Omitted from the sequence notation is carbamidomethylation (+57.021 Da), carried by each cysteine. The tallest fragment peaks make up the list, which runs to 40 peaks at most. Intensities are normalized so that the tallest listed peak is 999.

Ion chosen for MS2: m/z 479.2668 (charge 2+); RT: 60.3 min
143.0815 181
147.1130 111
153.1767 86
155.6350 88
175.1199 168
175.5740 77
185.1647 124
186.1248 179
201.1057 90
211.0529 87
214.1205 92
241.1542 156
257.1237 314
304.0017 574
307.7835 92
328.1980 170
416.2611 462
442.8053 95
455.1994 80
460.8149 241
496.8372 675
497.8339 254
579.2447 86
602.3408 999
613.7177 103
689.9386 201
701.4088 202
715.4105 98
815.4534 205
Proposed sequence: AANVWGALR
Probability: 0.99
Elemental formula: C43H68N14O11; Calculated mass: 956.5192 Da; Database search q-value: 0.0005; Residues the ladder does not order: G6-L8
Matched peaks:
mz,ion
175.1199,y1
416.2611,y4
602.3408,y5
701.4088,y6
815.4534,y7
143.0815,b2
257.1237,b3
186.1248,int NV-CO
214.1205,int NV

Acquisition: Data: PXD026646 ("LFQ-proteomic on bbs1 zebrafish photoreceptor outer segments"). The sample was prepared from Danio rerio. Sample conditions: material: photoreceptor outer segments (retina); genotype: bbs1 knockout; time: adult, 5 months; extract: sucrose gradient enriched outer segments. The protein sample was treated with trypsin for digestion. Acquisition details: instrument Q Exactive HF, fragmentation HCD.